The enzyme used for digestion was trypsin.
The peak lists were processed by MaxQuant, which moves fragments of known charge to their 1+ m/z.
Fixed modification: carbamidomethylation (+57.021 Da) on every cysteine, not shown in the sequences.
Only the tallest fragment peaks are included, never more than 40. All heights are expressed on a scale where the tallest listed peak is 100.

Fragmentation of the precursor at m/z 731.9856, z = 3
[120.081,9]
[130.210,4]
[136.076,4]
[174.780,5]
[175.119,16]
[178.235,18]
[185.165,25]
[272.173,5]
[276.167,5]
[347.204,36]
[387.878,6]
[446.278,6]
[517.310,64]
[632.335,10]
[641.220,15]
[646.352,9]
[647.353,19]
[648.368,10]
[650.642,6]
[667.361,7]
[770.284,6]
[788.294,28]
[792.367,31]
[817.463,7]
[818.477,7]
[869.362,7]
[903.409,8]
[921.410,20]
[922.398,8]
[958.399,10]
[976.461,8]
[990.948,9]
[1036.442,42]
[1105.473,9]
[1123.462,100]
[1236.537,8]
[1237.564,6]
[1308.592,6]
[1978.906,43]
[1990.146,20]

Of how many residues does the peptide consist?
Its length is 20 residues.

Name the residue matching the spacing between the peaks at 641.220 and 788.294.
Gap: 147.074 | Match: phenylalanine (F) | Residue mass: 147.068

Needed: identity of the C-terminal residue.
R = arginine.

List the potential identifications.
M[Oxidation]SSFGDFVALSDECDAVTAR
Chance of being right: 99%

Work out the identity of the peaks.
1123.462 y10
517.310 y5
1036.442 y9
347.204 y3
792.367 y7
788.294 b7
921.410 y8
175.119 y1
641.220 b6
958.399 b9
632.335 y6
120.081 imm. F
903.409 y8-H2O
770.284 b7-H2O

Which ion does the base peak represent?
Peak m/z 1123.462 -> y10: the last 10 residues (SDECDAVTAR), charge 1+.

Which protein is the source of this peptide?
Bifunctional purine biosynthesis protein ATIC (LOC113500912, A0A7E5WBW0, Trichoplusia ni), residues 313 to 332.

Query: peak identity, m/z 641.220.
Assignment for m/z 641.220: b6, i.e. the first 6 residues (MSSFGD), charge 1+.

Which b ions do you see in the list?
b6, b7 and b9.